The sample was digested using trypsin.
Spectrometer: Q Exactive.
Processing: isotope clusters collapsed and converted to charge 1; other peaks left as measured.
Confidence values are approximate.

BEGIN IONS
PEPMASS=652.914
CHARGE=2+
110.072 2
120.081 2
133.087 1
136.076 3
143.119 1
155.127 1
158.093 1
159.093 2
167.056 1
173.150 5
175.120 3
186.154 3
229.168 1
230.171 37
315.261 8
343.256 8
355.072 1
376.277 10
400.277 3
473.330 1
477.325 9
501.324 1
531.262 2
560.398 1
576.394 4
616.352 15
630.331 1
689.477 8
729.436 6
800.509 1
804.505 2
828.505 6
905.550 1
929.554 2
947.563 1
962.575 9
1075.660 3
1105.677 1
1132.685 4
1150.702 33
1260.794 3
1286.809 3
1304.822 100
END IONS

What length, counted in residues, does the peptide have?
Residues: 8.

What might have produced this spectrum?
[TMT6plex]-IGTDLVTK[TMT6plex] (confidence 0.99)

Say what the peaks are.
1304.822: precursor
230.171: cleaved tag
616.352: b4
376.277: y1
477.325: y2
962.575: y7
315.261: a1
343.256: b1
689.477: y4
729.436: b5
828.505: b6
576.394: y3
400.277: b2
804.505: y5
929.554: b7
800.509: a6
501.324: b3
473.330: a3
905.550: y6

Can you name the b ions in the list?
b1, b2, b3, b4, b5, b6 and b7.

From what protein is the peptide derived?
DctP family TRAP transporter solute-binding subunit (H16_A1328, Q0KC03), residues 327 to 334.